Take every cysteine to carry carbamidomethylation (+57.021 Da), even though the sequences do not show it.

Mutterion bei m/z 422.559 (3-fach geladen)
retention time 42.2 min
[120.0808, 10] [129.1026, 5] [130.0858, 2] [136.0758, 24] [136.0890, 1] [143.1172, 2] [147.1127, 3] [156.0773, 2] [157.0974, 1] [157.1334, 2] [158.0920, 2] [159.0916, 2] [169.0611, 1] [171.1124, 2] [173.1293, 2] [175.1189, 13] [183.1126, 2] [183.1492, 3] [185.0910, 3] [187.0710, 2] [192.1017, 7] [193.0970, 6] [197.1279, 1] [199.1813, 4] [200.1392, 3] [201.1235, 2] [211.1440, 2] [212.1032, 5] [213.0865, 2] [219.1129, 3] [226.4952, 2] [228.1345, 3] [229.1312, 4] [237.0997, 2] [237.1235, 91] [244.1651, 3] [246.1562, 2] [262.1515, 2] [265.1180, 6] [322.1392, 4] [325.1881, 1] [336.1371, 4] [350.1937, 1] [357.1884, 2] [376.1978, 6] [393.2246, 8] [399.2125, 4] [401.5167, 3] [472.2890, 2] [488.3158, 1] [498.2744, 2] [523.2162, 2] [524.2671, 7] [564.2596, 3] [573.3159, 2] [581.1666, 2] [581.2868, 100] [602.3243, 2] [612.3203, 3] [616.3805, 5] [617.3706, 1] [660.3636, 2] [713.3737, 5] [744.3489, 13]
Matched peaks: 158.0920 y1-NH3+, 175.1189 y1+, 185.0910 a2+, 213.0865 b2+, 262.1515 y2+, 357.1884 y6++, 399.2125 y3+, 498.2744 y4+, 612.3203 y5+, 713.3737 y6+
Best hit: DPLNLTNVHSR
Chance of being right: 90%
Other candidates: none
Share of listed intensity explained: 9%
Cleavages seen: 7 of 10
Residues whose order the peaks leave open: D1-P2, L3-L5

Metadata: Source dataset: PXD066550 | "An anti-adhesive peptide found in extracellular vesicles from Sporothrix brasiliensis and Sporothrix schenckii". The sample derives from Sporothrix sp. Cleavage enzyme: trypsin. Spectra were acquired by HCD fragmentation; the instrument was Orbitrap Exploris 480.